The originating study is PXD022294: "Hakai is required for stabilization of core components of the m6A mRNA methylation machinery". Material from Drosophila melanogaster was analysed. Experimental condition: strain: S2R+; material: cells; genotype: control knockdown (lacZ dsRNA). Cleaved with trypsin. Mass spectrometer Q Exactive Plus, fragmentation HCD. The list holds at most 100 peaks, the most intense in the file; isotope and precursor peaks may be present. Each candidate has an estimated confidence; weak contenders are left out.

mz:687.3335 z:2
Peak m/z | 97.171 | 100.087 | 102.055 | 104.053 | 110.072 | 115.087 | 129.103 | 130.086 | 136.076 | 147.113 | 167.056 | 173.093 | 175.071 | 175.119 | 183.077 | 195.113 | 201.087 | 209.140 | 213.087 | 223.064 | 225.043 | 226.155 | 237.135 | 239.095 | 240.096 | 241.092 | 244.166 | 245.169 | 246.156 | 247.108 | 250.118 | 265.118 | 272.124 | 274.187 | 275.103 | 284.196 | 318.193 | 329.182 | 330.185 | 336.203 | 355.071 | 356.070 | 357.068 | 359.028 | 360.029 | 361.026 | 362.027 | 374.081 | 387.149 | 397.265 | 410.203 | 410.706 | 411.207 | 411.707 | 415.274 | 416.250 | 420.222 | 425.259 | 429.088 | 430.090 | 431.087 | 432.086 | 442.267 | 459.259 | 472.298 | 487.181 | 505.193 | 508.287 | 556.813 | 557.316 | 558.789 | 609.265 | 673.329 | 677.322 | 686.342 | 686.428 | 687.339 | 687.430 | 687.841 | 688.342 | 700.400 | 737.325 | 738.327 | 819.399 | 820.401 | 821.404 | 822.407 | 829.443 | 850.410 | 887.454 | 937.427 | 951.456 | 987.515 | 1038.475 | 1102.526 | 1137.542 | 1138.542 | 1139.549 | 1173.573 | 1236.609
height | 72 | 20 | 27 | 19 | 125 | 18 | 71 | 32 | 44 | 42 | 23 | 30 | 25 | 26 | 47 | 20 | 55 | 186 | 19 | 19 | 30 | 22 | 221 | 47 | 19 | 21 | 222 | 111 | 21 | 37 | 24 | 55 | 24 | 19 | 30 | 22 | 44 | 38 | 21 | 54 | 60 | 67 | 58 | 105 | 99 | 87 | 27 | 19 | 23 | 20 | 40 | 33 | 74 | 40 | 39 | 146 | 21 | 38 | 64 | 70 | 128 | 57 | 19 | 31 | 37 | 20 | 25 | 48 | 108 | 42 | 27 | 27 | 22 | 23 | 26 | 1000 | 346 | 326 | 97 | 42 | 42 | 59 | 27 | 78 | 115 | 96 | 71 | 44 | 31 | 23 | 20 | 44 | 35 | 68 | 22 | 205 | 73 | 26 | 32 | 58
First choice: HVVTEESTASWK (90%)
Modifications: none
Formula: C60H92N16O21
Calculated monoisotopic mass: 1372.6623 Da
Mass error: -7.2 ppm
Matched intensity: 26%
Cleavages seen: 6 of 11
Peak identities:
m/z 102.055: Imm-E
m/z 110.072: Imm-H
m/z 129.103: y1-H2O
m/z 130.086: y1-NH3
m/z 147.113: y1
m/z 209.140: a2
m/z 237.135: b2
m/z 318.193: b3-H2O
m/z 336.203: b3
m/z 420.222: y3
m/z 677.322: b6-H2O
m/z 687.339: parent^2
m/z 687.841: parent^2 13C
m/z 688.342: parent^2 13C2
m/z 937.427: y8
m/z 1038.475: y9
m/z 1137.542: y10
m/z 1138.542: y10 13C
m/z 1139.549: y10 13C2
m/z 1236.609: y11